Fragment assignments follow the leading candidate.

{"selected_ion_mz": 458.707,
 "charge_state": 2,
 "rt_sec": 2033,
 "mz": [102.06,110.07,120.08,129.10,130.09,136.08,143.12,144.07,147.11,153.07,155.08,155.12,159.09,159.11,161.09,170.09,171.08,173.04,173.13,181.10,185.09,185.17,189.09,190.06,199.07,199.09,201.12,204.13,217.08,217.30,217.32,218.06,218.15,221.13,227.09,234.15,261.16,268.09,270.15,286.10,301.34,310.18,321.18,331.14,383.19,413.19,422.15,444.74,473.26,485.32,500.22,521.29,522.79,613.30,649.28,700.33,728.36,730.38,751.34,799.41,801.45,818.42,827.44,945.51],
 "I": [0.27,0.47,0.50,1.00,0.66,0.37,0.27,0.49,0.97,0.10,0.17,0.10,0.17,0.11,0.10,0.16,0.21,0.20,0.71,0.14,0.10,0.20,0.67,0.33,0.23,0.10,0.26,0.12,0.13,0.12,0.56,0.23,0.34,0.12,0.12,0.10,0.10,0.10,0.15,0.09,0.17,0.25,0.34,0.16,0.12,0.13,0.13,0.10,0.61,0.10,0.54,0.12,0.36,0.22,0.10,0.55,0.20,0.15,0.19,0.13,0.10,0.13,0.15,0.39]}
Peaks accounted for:
  147.11 y(1)
  310.18 y(2)
  413.19 y(3)
  500.22 y(4)
  613.30 y(5)
  700.33 y(6)
  217.08 b(2)
  129.10 y(1)-H2O
  130.09 y(1)-NH3
  199.07 b(2)-H2O
  286.10 b(3)-H2O
  189.09 a(2)
  136.08 Imm-Y
Plausible peptides:
* DTSISCYK, confident
Share of listed intensity explained: 35% | Bonds covered: 6 of 7 | Protein match: Fermitin family homolog 2 (Fermt2, Q8CIB5) | Position in protein: 401-408 | Taxon: Mus musculus | Residues the ladder does not order: D1-T2

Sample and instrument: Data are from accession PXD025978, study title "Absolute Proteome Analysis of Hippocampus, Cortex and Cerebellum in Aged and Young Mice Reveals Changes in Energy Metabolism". This sample is of Mus musculus origin. Cleavage enzyme: trypsin. Mass spectrometer Q Exactive HF, fragmentation HCD.